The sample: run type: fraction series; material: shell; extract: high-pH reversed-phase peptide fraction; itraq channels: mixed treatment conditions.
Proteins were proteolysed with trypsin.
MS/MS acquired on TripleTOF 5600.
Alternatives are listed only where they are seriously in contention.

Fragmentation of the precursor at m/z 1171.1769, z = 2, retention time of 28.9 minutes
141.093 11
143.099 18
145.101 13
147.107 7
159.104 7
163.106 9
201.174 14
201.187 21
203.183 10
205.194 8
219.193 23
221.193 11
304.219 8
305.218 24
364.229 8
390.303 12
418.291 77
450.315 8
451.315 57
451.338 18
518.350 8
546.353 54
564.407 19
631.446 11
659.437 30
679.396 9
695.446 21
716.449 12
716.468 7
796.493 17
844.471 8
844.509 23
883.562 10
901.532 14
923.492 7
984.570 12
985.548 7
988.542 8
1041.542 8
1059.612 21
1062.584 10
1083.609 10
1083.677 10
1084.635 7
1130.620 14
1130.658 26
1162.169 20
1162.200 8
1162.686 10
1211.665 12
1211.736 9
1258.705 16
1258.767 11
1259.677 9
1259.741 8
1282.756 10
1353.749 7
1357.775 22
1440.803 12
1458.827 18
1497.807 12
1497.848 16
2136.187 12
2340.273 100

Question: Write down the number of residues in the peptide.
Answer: It has 17 residues.

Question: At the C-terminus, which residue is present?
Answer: Lysine, written K.

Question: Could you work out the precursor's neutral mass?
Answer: Taking the proton mass 1.00728 off the m/z and then multiplying by 2 gives 2340.339 Da.

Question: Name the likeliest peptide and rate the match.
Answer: (+304.21)-IQLGQGSAAQVTSTMLK(+304.21), probability 0.99

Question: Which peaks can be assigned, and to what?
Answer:
mz,ion
451.315,y1
564.407,y2
695.446,y3
796.493,y4
984.570,y6
1282.756,y9
1353.749,y10
1440.803,y11
1497.807,y12
418.291,b1
546.353,b2
659.437,b3
716.468,b4
844.509,b5
901.532,b6
1059.612,b8
1130.658,b9
1258.705,b10
1357.775,b11
1458.827,b12
390.303,a1
631.446,a3
1162.169,p-H2O 2+